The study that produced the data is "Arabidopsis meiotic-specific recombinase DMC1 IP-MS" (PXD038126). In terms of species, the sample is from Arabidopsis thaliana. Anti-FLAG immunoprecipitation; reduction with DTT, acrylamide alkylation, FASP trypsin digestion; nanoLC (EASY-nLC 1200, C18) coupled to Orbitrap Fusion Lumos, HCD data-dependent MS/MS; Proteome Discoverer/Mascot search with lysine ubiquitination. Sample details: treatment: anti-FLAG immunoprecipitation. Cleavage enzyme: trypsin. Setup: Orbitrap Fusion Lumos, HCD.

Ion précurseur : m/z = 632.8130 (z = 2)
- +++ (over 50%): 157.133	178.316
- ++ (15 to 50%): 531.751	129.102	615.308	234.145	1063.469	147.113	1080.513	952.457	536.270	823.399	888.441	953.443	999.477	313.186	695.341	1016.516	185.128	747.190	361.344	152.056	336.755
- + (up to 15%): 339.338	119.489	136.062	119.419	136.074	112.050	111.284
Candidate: AIQEQNSM[Oxidation]LSK
Certainty: 0.99
Elemental formula: C51H89N15O20S | Calculated mass: 1263.6129 Da | Mass error: -1.1 ppm | Intensity explained: 55% | Cleavages seen: 6 of 10 | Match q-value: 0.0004 | Source protein: Floral homeotic protein APETALA 1 (AP1, P35631) | Location: 160-170 | Taxon: Arabidopsis thaliana | Observed mass: 1263.611 Da | Order taken from the database: A1-I2, N6-L9
Peak assignments: 129.102: y1-H2O | 147.113: y1 | 157.133: a2 | 185.128: b2 | 234.145: y2 | 313.186: b3 | 531.751: y9-H2O(2+) | 695.341: y6 | 823.399: y7 | 888.441: y8-CH4SO | 1063.469: y9-NH3 | 1080.513: y9